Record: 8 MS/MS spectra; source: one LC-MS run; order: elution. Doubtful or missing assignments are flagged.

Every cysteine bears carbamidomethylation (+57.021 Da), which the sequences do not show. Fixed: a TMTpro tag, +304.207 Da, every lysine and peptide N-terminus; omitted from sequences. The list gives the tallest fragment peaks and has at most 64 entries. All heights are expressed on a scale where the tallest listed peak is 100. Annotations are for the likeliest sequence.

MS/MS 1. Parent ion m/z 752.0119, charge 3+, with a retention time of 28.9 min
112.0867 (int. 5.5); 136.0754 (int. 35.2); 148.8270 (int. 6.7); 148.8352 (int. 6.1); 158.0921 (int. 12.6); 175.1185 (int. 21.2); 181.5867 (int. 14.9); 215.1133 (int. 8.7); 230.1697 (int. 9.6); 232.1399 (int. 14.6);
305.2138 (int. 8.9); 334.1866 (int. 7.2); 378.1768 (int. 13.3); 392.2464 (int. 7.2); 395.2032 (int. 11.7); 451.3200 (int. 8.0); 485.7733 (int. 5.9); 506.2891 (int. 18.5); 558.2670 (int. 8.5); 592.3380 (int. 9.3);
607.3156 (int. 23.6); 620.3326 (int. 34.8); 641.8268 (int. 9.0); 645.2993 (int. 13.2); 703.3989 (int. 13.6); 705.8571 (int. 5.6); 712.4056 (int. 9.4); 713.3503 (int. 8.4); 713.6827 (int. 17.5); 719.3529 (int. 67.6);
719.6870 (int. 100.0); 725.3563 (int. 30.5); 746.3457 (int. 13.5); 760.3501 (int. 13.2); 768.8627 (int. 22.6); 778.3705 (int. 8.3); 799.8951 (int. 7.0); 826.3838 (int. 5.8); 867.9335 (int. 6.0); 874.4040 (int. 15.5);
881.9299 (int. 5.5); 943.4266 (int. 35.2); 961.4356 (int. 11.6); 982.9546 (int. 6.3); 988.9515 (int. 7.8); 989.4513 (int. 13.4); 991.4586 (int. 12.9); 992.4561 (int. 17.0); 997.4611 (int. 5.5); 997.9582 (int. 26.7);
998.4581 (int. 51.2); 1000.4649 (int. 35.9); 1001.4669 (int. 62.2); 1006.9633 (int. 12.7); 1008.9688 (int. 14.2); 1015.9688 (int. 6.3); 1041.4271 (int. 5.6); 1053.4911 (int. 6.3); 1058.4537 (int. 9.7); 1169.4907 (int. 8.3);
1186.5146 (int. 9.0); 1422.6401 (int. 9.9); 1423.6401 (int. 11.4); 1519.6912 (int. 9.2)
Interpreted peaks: 175.1185 y1 | 232.1399 y2 | 395.2032 y3 | 558.2670 y4 | 645.2993 y5 | 746.3457 y6 | 874.4040 y7 | 392.2464 b1 | 506.2891 b2 | 620.3326 b3 | 485.7733 b6^2 | 607.3156 b8^2 | 158.0921 y1-NH3 | 215.1133 y2-NH3 | 378.1768 y3-NH3 | 943.4266 y8-H3PO4 | 1058.4537 y9-H3PO4 | 1186.5146 y10-H3PO4 | 768.8627 y13-H3PO4^2 | 641.8268 b9-H3PO4^2 | 705.8571 b10-H3PO4^2 | 799.8951 b12-H3PO4^2 | 592.3380 a3 | 719.3529 prec-H3PO4^3 | 112.0867 imm(R-NH3) | 136.0754 imm(Y) | 305.2138 whole tag | 719.6870 prec-H3PO4^3 M+1
Match: SNNPPRQDS(+79.97)QTSYYGR
ID confidence: 0.99
Molecular formula: C85[13C]7H142N27[15N]2O35P
Error: +0.1 ppm
Measured neutral mass: 2253.014 Da

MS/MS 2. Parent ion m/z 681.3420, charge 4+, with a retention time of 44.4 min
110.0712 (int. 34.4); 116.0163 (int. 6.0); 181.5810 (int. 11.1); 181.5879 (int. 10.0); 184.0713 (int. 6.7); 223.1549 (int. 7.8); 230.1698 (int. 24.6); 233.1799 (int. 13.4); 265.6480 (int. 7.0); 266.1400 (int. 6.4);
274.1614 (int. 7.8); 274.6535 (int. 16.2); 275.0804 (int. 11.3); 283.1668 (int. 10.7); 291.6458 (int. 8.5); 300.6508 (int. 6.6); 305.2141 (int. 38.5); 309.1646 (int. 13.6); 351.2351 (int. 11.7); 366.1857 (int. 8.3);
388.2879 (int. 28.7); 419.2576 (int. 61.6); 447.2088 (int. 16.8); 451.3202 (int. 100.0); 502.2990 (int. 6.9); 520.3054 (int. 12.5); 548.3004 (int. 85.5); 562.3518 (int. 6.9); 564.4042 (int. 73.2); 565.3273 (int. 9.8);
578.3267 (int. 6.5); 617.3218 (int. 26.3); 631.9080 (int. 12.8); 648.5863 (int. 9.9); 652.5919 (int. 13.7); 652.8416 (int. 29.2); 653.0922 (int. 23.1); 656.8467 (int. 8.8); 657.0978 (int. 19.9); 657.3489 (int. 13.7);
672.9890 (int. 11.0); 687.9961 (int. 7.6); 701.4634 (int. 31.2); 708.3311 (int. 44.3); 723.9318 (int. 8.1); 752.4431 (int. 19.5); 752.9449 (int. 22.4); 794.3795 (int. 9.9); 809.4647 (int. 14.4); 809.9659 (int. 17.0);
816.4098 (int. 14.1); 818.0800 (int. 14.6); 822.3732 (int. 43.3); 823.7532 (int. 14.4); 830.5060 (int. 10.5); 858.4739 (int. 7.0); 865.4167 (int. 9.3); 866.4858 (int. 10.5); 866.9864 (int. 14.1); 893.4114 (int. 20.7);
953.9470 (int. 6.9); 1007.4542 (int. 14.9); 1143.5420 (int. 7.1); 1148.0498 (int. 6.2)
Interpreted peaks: 451.3202 y1 | 564.4042 y2 | 701.4634 y3 | 351.2351 y3^2 | 830.5060 y4 | 631.9080 y5^2 | 419.2576 b1 | 548.3004 b2 | 708.3311 b3 | 822.3732 b4 | 893.4114 b5 | 1007.4542 b6 | 723.9318 y7-H3PO4^2 | 752.4431 y8-H3PO4^2 | 809.4647 y9-H3PO4^2 | 866.4858 y10-H3PO4^2 | 1143.5420 y14-H2O^2 | 520.3054 a2 | 794.3795 a4 | 865.4167 a5 | 656.8467 prec-H3PO4^4 | 275.0804 int(CN) | 562.3518 int(KE) | 110.0712 imm(H) | 305.2141 whole tag | 657.0978 prec-H3PO4^4 M+1 | 657.3489 prec-H3PO4^4 M+2 | 752.9449 y8-H3PO4^2 M+1 | 809.9659 y9-H3PO4^2 M+1 | 866.9864 y10-H3PO4^2 M+1
Match: NECNANNGS(+79.97)DKEHLK
ID confidence: 0.99
Molecular formula: C91[13C]21H184N27[15N]6O40PS
Error: +0.9 ppm
Measured neutral mass: 2721.339 Da

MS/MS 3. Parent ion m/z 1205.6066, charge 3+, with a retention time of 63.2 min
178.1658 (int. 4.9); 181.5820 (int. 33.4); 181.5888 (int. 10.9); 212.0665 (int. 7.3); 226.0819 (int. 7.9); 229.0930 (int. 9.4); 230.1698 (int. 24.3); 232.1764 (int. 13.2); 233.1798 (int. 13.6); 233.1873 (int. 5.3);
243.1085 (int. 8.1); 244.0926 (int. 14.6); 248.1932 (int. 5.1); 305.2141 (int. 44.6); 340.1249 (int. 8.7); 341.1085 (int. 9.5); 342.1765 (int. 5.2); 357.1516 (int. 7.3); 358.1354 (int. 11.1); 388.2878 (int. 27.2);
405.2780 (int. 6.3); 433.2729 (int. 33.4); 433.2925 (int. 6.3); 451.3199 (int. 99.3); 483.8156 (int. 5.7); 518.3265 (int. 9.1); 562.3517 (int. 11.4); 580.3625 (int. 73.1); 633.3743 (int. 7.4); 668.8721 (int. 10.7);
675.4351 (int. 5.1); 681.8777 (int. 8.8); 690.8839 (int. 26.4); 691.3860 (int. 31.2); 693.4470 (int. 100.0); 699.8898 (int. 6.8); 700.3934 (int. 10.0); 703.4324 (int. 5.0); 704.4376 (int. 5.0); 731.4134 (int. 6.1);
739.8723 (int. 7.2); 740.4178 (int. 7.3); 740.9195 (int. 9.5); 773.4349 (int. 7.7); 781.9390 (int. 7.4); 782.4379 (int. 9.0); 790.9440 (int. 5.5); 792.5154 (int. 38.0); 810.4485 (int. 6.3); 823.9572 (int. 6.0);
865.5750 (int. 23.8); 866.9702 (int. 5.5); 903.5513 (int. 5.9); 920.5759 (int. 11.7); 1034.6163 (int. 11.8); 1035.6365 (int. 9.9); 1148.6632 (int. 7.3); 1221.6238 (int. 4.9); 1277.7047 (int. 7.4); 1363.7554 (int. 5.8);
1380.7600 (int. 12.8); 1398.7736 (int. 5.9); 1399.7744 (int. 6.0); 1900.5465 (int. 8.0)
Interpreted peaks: 451.3199 y1 | 580.3625 y2 | 693.4470 y3 | 792.5154 y4 | 920.5759 y5 | 1034.6163 y6 | 1148.6632 y7 | 1277.7047 y8 | 433.2729 b1 | 865.5750 b2 | 433.2925 b2^2 | 483.8156 b3^2 | 739.8723 b7^2 | 562.3517 y2-H2O | 675.4351 y3-H2O | 903.5513 y5-NH3 | 1035.6365 b4-H3PO4 | 518.3265 b4-H3PO4^2 | 633.3743 b6-H3PO4^2 | 1380.7600 b7-H3PO4 | 690.8839 b7-H3PO4^2 | 740.4178 b8-H3PO4^2 | 790.9440 b9-H3PO4^2 | 405.2780 a1 | 226.0819 int(NE-H2O) | 229.0930 int(NN) | 243.1085 int(NQ) | 244.0926 int(NE) | 340.1249 int(NEN-H2O) | 342.1765 int(NQV) | 357.1516 int(NNQ) | 358.1354 int(NEN) | 305.2141 whole tag | 691.3860 b7-H3PO4^2 M+1 | 740.9195 b8-H3PO4^2 M+1
Match: QKTS(+79.97)TEDVTTSNENNENNQVLEK
ID confidence: 0.90
Molecular formula: C128[13C]21H248N35[15N]6O59P
Error: +1.4 ppm
Measured neutral mass: 3613.798 Da

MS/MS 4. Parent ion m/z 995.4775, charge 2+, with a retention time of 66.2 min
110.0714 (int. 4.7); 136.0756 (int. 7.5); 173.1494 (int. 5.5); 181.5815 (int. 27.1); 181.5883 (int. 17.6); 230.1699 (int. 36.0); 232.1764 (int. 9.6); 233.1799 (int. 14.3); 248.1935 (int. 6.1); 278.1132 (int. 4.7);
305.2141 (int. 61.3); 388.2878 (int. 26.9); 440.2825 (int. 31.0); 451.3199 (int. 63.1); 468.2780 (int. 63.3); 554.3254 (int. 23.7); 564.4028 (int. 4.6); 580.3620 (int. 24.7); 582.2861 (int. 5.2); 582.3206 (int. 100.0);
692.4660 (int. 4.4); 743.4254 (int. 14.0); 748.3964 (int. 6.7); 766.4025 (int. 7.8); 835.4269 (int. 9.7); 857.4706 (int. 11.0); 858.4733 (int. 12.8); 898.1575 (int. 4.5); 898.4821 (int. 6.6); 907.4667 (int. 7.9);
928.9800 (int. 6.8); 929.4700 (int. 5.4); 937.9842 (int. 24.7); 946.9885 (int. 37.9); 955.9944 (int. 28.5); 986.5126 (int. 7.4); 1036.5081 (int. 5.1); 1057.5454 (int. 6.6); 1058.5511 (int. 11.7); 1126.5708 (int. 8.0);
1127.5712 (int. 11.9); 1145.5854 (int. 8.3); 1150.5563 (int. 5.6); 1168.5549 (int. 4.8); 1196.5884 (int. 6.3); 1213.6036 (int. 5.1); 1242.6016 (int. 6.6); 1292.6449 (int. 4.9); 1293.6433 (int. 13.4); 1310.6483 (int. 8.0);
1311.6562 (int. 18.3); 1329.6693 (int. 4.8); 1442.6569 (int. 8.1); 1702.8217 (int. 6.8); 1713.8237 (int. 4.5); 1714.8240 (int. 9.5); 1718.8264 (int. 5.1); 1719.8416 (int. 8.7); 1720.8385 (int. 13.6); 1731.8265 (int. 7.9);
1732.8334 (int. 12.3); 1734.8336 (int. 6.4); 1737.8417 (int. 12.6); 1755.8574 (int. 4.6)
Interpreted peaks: 451.3199 y1 | 580.3620 y2 | 743.4254 y3 | 857.4706 y4 | 986.5126 y5 | 1057.5454 y6 | 468.2780 b1 | 582.3206 b2 | 766.4025 b4 | 1126.5708 y7-H3PO4 | 1213.6036 y8-H3PO4 | 1310.6483 y9-H3PO4 | 748.3964 b4-H2O | 835.4269 b5-H3PO4 | 440.2825 a1 | 554.3254 a2 | 278.1132 int(NY) | 136.0756 imm(Y) | 305.2141 whole tag
Match: YNPSS(+79.97)AENYEK
ID confidence: 0.95
Molecular formula: C72[13C]14H131N16[15N]4O31P
Error: +1.3 ppm
Measured neutral mass: 1988.940 Da

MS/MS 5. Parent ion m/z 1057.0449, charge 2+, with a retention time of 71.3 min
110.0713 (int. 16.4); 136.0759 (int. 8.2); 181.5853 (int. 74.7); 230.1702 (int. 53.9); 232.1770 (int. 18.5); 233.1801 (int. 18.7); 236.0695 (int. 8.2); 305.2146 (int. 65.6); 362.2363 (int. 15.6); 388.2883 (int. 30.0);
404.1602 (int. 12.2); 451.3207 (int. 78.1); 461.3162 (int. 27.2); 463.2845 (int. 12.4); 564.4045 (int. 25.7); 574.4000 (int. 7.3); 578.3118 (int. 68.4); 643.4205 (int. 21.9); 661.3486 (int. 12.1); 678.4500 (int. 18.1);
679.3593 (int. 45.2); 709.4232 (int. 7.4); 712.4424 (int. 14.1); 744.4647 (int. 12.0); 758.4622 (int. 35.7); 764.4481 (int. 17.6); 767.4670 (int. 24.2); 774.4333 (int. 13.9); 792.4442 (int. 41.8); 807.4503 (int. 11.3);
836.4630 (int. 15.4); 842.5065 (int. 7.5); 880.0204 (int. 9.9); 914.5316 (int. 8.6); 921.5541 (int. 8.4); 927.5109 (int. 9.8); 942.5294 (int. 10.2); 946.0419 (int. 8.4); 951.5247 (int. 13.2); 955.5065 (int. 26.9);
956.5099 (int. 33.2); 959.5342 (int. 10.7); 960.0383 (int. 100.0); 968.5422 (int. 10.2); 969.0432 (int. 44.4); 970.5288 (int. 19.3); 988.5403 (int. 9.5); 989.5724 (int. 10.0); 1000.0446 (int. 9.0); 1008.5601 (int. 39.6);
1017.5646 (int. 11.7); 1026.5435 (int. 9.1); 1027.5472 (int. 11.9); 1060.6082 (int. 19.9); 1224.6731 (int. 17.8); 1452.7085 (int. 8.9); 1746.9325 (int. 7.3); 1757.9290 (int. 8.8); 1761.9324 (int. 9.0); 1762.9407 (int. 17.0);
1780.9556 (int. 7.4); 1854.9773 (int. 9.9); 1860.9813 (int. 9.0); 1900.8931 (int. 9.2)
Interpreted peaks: 451.3207 y1 | 564.4045 y2 | 678.4500 y3 | 362.2363 b1 | 463.2845 b2 | 578.3118 b3 | 679.3593 b4 | 792.4442 b5 | 955.5065 b6 | 1026.5435 b7 | 989.5724 y6-H3PO4 | 1060.6082 y7-H3PO4 | 661.3486 b4-H2O | 774.4333 b5-H2O | 764.4481 a5 | 927.5109 a6 | 136.0759 imm(Y) | 305.2146 whole tag
Match: GTDTIYAS(+79.97)NQNLK
ID confidence: 0.99
Molecular formula: C76[13C]14H148N19[15N]4O32P
Error: +0.1 ppm
Measured neutral mass: 2112.075 Da

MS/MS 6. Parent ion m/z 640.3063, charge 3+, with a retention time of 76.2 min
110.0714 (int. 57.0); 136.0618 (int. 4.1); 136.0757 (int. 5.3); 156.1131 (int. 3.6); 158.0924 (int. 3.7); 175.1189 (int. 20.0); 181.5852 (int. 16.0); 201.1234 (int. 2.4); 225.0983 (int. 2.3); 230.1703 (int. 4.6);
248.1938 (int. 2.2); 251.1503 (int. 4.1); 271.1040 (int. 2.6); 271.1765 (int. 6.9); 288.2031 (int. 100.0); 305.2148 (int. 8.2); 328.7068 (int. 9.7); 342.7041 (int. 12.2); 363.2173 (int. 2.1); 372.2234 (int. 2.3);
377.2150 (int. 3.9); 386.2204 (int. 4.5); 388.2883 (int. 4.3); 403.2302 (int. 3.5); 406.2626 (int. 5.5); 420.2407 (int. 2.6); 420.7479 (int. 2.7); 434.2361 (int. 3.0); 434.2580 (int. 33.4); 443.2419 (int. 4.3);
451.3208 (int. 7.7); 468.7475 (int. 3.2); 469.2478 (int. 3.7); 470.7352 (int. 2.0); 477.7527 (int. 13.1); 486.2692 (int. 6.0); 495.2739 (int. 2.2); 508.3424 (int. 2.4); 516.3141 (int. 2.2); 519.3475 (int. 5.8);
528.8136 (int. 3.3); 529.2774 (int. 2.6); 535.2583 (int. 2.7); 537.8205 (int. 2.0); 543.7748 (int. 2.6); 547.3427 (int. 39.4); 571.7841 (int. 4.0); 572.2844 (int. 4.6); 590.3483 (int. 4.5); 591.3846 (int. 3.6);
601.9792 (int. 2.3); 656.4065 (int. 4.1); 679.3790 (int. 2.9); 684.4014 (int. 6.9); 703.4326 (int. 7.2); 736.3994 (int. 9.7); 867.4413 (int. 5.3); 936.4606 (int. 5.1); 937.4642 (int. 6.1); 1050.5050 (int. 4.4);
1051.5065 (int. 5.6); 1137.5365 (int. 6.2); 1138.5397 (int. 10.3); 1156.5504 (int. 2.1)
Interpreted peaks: 175.1189 y1 | 288.2031 y2 | 403.2302 y3 | 516.3141 y4 | 679.3790 y5 | 736.3994 y6 | 867.4413 y7 | 434.2580 b1 | 547.3427 b2 | 684.4014 b3 | 342.7041 b3^2 | 386.2204 b4^2 | 443.2419 b5^2 | 158.0924 y1-NH3 | 271.1765 y2-NH3 | 936.4606 y8-H3PO4 | 1050.5050 y9-H3PO4 | 1137.5365 y10-H3PO4 | 377.2150 b4-H2O^2 | 434.2361 b5-H2O^2 | 477.7527 b6-H3PO4^2 | 571.7841 b8-H3PO4^2 | 406.2626 a1 | 519.3475 a2 | 656.4065 a3 | 225.0983 int(HS) | 251.1503 int(LH) | 110.0714 imm(H) | 136.0757 imm(Y) | 305.2148 whole tag | 572.2844 b8-H3PO4^2 M+1 | 1051.5065 y9-H3PO4 M+1
Match: ELHSNS(+79.97)MGYIDIR
ID confidence: 0.95
Molecular formula: C73[13C]7H129N20[15N]2O28PS
Error: -0.5 ppm
Measured neutral mass: 1917.897 Da

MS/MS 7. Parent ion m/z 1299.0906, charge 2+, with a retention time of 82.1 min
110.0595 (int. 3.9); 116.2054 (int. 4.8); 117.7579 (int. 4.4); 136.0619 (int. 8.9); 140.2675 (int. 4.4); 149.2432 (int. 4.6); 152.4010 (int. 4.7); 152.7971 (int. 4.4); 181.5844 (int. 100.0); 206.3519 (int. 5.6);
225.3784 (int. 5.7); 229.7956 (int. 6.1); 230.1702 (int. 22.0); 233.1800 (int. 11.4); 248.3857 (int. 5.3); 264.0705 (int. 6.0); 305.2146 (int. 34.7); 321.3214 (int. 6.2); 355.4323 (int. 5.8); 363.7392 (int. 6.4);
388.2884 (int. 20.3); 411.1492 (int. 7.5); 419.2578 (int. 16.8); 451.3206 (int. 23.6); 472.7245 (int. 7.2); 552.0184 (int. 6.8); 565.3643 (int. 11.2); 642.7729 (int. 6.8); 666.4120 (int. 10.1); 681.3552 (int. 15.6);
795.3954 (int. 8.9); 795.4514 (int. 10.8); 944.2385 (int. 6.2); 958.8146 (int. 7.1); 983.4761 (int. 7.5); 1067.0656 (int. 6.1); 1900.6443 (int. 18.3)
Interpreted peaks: 451.3206 y1 | 565.3643 y2 | 666.4120 y3 | 795.4514 y4 | 419.2578 b1 | 681.3552 b3 | 795.3954 b4 | 983.4761 b6 | 305.2146 whole tag
Match: NFDNTSICTS(+79.97)YDETNK
ID confidence: 0.50
Lower-ranked matches: NFDNTSICT(+79.97)SYDETNK (confidence 0.25); NFDNTSICTSY(+79.97)DETNK (confidence 0.15)
The site of the modification is ambiguous.
Measured neutral mass: 2596.167 Da

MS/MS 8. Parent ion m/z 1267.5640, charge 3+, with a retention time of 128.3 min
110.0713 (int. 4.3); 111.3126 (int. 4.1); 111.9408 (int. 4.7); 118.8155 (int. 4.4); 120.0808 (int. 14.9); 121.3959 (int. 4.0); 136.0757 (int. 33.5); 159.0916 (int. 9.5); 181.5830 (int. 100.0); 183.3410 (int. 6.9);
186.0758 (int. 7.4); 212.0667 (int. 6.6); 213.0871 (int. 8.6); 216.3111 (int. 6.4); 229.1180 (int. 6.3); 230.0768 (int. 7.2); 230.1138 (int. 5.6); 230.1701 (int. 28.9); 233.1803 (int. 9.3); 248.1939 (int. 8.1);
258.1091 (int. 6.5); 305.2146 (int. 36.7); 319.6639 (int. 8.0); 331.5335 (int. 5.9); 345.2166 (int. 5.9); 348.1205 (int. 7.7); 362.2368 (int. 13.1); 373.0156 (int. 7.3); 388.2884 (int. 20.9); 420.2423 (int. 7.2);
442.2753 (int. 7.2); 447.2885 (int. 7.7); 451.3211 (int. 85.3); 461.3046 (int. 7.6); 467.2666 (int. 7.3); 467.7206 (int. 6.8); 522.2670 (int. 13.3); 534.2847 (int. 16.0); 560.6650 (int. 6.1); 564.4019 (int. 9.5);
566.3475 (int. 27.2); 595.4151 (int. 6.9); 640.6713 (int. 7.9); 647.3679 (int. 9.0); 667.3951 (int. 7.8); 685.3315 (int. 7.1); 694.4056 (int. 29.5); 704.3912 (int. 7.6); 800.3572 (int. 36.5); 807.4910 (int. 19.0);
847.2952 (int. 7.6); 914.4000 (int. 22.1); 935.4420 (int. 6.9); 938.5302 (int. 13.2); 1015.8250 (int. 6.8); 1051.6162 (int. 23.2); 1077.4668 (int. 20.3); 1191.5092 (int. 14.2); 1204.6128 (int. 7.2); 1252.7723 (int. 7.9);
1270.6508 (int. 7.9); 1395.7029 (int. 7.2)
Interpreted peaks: 451.3211 y1 | 566.3475 y2 | 694.4056 y3 | 807.4910 y4 | 938.5302 y5 | 1051.6162 y6 | 362.2368 b1 | 522.2670 b2 | 685.3315 b3 | 800.3572 b4 | 914.4000 b5 | 1077.4668 b6 | 1191.5092 b7 | 230.0768 int(DN) | 230.1138 int(QT) | 258.1091 int(EQ) | 136.0757 imm(Y) | 305.2146 whole tag
Match: GCYDNYNS(+79.97)NNNYNDDEQTAILMLQDK
ID confidence: 0.50
Lower-ranked matches: GCYDNYNSNNNYNDDEQT(+79.97)AILMLQDK (confidence 0.35); GCYDNYNSNNNY(+79.97)NDDEQTAILMLQDK (confidence 0.10)
The site of the modification is ambiguous.
Measured neutral mass: 3799.670 Da

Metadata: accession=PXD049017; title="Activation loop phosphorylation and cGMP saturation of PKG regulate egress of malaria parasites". Source organism: Plasmodium falciparum 3D7. Conditions of this sample: strain: 3D7; material: schizonts; treatment: compound 2 for 2 h then washout for 15 min; extract: phosphopeptides (SMOAC TiO2 and Fe-NTA), high pH reversed-phase fraction; tmt mix: PKG-GFP control, pkg T695A and pkg T695E lines (rapamycin treated), 3 biological x 2 technical replicates; fraction: 4. The digestion used trypsin. Instrument: Orbitrap Eclipse (fragmentation by HCD).